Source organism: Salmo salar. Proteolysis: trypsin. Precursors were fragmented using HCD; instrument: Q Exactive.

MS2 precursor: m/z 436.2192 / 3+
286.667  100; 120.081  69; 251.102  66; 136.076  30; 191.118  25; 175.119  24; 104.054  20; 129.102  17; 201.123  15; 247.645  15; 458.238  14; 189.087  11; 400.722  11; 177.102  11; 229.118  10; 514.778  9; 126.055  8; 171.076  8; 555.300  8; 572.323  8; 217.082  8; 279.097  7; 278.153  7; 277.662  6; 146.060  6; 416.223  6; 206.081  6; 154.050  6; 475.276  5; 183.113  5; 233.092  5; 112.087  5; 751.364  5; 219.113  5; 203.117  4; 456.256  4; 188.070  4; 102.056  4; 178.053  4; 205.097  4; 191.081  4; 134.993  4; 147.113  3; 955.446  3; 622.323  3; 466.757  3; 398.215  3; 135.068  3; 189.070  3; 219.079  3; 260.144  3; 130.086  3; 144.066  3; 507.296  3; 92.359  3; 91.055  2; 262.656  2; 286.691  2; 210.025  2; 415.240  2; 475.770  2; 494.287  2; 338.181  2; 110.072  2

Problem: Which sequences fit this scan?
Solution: DYLDLDPSGRR (99%)

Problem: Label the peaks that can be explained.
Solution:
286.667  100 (y5++); 120.081  69 (n/a); 251.102  66 (a2+); 136.076  30 (imm. Y); 191.118  25 (n/a); 175.119  24 (y1+); 104.054  20 (n/a); 129.102  17 (n/a); 201.123  15 (int LD-CO); 247.645  15 (n/a); 458.238  14 (y8++); 189.087  11 (n/a); 400.722  11 (y7++); 177.102  11 (n/a); 229.118  10 (int LD); 514.778  9 (y9++); 126.055  8 (n/a); 171.076  8 (n/a); 555.300  8 (y5-NH3+); 572.323  8 (y5+); 217.082  8 (n/a); 279.097  7 (b2+); 278.153  7 (y5-NH3++); 277.662  6 (y5-H2O++); 146.060  6 (n/a); 416.223  6 (n/a); 206.081  6 (n/a); 154.050  6 (n/a); 475.276  5 (y4+); 183.113  5 (n/a); 233.092  5 (n/a); 112.087  5 (imm. R-NH3); 751.364  5 (n/a); 219.113  5 (n/a); 203.117  4 (n/a); 456.256  4 (n/a); 188.070  4 (n/a); 102.056  4 (n/a); 178.053  4 (n/a); 205.097  4 (n/a); 191.081  4 (n/a); 134.993  4 (n/a); 147.113  3 (n/a); 955.446  3 (n/a); 622.323  3 (n/a); 466.757  3 (n/a); 398.215  3 (int PSGR); 135.068  3 (n/a); 189.070  3 (n/a); 219.079  3 (n/a); 260.144  3 (n/a); 130.086  3 (n/a); 144.066  3 (n/a); 507.296  3 (n/a); 92.359  3 (n/a); 91.055  2 (n/a); 262.656  2 (n/a); 286.691  2 (n/a); 210.025  2 (n/a); 415.240  2 (n/a); 475.770  2 (n/a); 494.287  2 (n/a); 338.181  2 (n/a); 110.072  2 (n/a)